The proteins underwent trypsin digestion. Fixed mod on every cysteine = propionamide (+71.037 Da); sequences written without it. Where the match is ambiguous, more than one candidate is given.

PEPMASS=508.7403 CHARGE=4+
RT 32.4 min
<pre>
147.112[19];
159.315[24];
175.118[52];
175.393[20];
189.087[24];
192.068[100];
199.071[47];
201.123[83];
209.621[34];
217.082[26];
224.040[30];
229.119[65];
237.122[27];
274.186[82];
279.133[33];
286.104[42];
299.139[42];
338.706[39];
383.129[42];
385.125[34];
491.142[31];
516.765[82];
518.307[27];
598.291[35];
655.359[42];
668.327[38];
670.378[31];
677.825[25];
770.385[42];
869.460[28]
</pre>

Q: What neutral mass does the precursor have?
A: Using (m/z − 1.00728) × 4, the mass is 2030.932 Da.

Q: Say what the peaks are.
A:
175.118	y1
518.307	y4
655.359	y5
770.385	y6
869.460	y7
516.765	y8^2
598.291	y9^2
229.119	b2
668.327	y11-18^2
201.123	a2

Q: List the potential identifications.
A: VESSEFGTYYVDHTNKR
Confidence in the match: confident

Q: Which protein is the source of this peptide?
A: Protein salvador homolog 1 (Sav1, Q8VEB2), residues 244 to 260.

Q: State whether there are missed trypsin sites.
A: Cleavage was missed after K16, for a total of 1.

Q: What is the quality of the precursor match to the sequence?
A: The theoretical m/z is 508.7406, which gives an error of -0.6 ppm.

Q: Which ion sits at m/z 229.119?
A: The ion observed at m/z 229.119 is b2. It represents the first 2 residues (VE), charge 1+.